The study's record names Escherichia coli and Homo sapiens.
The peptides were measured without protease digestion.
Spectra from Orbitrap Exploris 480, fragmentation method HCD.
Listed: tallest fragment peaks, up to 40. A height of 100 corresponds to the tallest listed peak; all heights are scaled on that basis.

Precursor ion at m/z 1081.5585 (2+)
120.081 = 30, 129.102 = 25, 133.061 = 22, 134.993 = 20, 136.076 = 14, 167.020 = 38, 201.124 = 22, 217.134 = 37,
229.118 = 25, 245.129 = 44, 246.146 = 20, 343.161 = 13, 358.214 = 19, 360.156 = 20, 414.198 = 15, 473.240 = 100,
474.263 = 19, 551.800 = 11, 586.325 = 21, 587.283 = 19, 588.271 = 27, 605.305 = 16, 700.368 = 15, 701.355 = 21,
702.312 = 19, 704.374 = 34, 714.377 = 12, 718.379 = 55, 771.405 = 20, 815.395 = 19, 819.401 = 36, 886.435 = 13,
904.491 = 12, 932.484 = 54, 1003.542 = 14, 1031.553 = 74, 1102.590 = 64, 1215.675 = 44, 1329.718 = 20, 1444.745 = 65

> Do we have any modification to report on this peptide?
No, none.

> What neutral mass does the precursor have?
By the relation M = (m/z − 1.00728) × 2, M is 2161.102 Da.

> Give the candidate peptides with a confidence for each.
1. AFNSGKVDIVAINDPFIDLN [99%]

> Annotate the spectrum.
ion	m/z
y1+	133.061
y2+	246.146
y6+	718.379
b6+	605.305
b7+	704.374
b8+	819.401
b9+	932.484
b10+	1031.553
b11+	1102.590
b11++	551.800
b12+	1215.675
b13+	1329.718
b14+	1444.745
b15++	771.405
y2-NH3+	229.118
y3-H2O+	343.161
y6-H2O+	700.368
y6-NH3+	701.355
y7-H2O+	815.395
a9+	904.491
PF-CO internal	217.134
PF internal	245.129
PFI internal	358.214
DPF internal	360.156
AIND internal	414.198
DPFI internal	473.240
PFIDL internal	586.325
immonium F	120.081

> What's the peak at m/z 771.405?
m/z 771.405, ion b15++, the first 15 residues (AFNSGKVDIVAINDP), charge 2+.

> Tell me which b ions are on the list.
b6, b7, b8, b9, b10, b11, b12, b13, b14 and b15.

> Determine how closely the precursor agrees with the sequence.
Expected m/z 1081.5600; deviation -1.4 ppm.